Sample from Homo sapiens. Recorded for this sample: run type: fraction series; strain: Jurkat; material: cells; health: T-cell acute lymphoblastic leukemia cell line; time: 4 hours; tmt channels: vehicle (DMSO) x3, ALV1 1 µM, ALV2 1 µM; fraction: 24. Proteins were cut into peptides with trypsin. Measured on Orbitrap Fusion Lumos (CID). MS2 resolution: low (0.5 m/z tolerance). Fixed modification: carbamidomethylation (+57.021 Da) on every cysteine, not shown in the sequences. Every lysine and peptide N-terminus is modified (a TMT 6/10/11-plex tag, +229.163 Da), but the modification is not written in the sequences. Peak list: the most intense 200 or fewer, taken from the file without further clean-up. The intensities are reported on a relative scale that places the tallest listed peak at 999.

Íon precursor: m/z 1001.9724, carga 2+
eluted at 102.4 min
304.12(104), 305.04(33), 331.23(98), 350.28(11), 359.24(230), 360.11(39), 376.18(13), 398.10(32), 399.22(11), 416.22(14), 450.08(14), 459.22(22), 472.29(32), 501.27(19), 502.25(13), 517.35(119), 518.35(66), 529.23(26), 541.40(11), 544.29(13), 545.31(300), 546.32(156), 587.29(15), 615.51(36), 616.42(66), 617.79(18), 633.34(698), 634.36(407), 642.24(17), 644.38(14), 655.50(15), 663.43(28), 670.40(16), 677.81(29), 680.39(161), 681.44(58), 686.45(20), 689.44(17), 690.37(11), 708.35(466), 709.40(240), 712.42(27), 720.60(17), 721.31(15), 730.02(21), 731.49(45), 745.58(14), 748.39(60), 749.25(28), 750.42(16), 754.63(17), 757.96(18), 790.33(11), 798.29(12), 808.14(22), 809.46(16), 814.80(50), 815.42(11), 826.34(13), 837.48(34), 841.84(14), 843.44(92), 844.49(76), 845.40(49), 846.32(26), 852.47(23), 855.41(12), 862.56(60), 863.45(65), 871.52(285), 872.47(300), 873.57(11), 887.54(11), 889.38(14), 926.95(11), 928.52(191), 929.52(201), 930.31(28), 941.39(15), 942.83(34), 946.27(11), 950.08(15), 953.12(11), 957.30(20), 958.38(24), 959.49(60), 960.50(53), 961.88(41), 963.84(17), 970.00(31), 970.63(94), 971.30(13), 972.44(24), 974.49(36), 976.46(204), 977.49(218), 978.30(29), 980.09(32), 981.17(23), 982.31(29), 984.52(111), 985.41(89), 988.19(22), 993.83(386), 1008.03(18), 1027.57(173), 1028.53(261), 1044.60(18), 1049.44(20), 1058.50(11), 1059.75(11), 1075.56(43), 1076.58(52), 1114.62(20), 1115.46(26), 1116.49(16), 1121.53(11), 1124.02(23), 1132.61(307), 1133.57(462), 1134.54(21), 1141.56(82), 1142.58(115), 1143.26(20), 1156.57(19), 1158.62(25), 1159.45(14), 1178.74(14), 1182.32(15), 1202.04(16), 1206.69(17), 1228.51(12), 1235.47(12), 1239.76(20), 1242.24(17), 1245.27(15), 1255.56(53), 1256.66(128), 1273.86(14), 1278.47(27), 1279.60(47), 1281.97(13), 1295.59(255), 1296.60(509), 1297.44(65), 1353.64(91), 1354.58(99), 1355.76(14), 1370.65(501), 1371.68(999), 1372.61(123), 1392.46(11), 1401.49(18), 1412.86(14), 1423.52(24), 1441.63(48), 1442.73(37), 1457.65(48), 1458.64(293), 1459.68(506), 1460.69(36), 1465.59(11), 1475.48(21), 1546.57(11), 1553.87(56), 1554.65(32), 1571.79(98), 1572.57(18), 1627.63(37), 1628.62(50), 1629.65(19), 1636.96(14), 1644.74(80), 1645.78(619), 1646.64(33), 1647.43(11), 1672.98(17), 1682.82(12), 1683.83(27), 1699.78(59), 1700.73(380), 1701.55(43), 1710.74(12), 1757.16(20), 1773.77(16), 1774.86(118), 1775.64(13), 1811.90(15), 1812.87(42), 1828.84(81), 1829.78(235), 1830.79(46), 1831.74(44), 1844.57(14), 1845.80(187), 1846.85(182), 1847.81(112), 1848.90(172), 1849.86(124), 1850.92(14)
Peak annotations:
304.12: y2 +ER
546.32: y4 +LE
633.34: y5 +S
748.39: y6 +D
862.56: y7 +N
976.46: y8 +N
1075.56: y9 +V
1132.61: y10 +G
1295.59: y11 +Y
1458.64: y12 +Y
1644.74: y13 +W
359.24: b1 +E
545.31: b2 +W
708.35: b3 +Y
871.52: b4 +Y
928.52: b5 +G
1027.57: b6 +V
1141.56: b7 +N
1255.56: b8 +N
1370.65: b9 +D
1457.65: b10 +S
1699.78: b12 +LE
1828.84: b13 +E
616.42: y5-NH3
958.38: y8-H2O
959.49: y8-NH3
1114.62: y10-H2O
1115.46: y10-NH3
1441.63: y12-NH3
1627.63: y13-NH3
1353.64: b9-NH3
331.23: a1
517.35: a2
680.39: a3
843.44: a4
993.83: precursor-NH3++
360.11: b1 iso1
709.40: b3 iso1
749.25: y6 iso1
1116.49: y10-NH3 iso1
1442.73: y12-NH3 iso1
Ranking:
#1 EWYYGVNNDSLEER	almost certain, 99%
Modified residues: only the fixed ones
Formula: C86[13C]4H128N21[15N]O30
Theoretical neutral mass: 2001.9271 Da
Bond coverage: 12 of 13
From protein: Protein kintoun (DNAAF2, Q9NVR5)
Residues: 610-623
Observed mass: 2001.930 Da